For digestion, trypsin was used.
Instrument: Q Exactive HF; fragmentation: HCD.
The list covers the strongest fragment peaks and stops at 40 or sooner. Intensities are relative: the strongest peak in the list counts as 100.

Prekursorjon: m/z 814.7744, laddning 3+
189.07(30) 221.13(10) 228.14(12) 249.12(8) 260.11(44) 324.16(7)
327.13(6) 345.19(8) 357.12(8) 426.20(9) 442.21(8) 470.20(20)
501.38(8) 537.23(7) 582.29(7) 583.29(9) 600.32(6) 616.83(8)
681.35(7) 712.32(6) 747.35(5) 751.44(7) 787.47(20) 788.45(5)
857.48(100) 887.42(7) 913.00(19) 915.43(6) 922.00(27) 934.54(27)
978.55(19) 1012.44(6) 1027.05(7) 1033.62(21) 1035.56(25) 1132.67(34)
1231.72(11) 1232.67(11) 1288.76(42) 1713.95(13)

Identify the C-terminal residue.
Lysine, K.

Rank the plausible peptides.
{"GMALNLEPDNVGVVVFGNDKLIK": "almost certain, 99%"}

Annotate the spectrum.
189.07 b2
228.14 internal LN
260.11 b3
327.13 internal PDN
426.20 internal PDNV
470.20 b5-NH3
501.38 y4
582.29 internal PDNVGV
583.29 b6-NH3
600.32 b6
712.32 b7-NH3
751.44 y14++
787.47 y7
857.48 y16++
913.00 y17-H2O++
922.00 y17++
934.54 y8
978.55 y18++
1027.05 y19-NH3++
1035.56 y19++
1132.67 y10
1288.76 y12
1713.95 y16

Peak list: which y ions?
y4, y7, y8, y10, y12, y14, y16, y17, y18 and y19.